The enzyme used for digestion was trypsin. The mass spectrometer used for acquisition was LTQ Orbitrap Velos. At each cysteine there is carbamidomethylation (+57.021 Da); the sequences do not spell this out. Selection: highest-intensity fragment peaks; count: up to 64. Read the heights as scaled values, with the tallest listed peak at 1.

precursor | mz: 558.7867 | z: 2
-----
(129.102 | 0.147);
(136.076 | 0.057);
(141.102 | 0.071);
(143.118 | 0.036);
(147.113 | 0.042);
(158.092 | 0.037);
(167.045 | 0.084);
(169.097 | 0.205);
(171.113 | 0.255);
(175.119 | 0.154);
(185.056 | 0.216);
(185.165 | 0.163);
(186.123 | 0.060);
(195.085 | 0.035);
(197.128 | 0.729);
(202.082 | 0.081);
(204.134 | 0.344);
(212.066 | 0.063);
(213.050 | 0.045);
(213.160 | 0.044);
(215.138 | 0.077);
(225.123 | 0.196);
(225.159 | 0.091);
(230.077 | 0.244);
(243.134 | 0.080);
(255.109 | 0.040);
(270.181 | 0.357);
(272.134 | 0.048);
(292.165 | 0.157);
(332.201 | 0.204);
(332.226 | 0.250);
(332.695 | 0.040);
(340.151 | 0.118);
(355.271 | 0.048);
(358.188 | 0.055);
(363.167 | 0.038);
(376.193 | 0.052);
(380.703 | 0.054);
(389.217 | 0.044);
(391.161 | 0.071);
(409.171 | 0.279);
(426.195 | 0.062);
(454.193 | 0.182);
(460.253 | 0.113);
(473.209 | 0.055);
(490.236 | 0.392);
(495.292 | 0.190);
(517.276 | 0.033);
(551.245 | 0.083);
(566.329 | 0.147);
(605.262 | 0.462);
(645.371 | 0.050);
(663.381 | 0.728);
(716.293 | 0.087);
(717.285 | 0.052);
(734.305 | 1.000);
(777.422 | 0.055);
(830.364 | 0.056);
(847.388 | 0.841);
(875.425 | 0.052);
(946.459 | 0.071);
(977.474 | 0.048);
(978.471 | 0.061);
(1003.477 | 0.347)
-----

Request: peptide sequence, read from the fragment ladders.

The precursor appears at m/z 558.7867 with charge 2+; its neutral mass is 1115.559 Da.

We read the y series from the C-terminus, starting from water plus a proton (19.018):
y1 175.119: +156.101 = R
y3 376.193: +201.074 = a mass that would fit N + S
y4 490.236: +114.043 = N
y5 605.262: +115.026 = D
y6 734.305: +129.043 = E
y7 847.388: +113.083 = L/I
y8 946.459: +99.071 = V
y9 1003.477: +57.018 = G
End of the y ladder to MH+: 113.09 = L/I

Start at 1.007 (a proton) and follow the b series from the N-terminus:
b2 171.113: +170.106 = a mass that would fit A + V, or G + L/I
b3 270.181: +99.068 = V

That gives LGVLEDN[gap 201.074]R; these steps do not settle the rest. L = Leu or Ile.

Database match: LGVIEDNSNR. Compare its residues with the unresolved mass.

SN accounts for the 201.074 gap (calc. 201.075).
Whole peptide: calculated 1115.557 Da, measured 1115.559.

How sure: very strong, 99%
Fragment annotation: y(1)+ 175.119, y(3)+ 376.193, y(4)+ 490.236, y(5)+ 605.262, y(6)+ 734.305, y(7)+ 847.388, y(8)+ 946.459, y(9)+ 1003.477, b(2)+ 171.113, b(3)+ 270.181, y(1)-NH3+ 158.092, y(2)-NH3+ 272.134, y(4)-NH3+ 473.209, y(6)-H2O+ 716.293, y(6)-NH3+ 717.285, y(7)-NH3+ 830.364, a(2)+ 143.118, internal-VI-CO 185.165, internal-NS 202.082, internal-VI 213.160, internal-IE-CO 215.138, internal-IE-H2O 225.123, internal-DN 230.077, internal-IE 243.134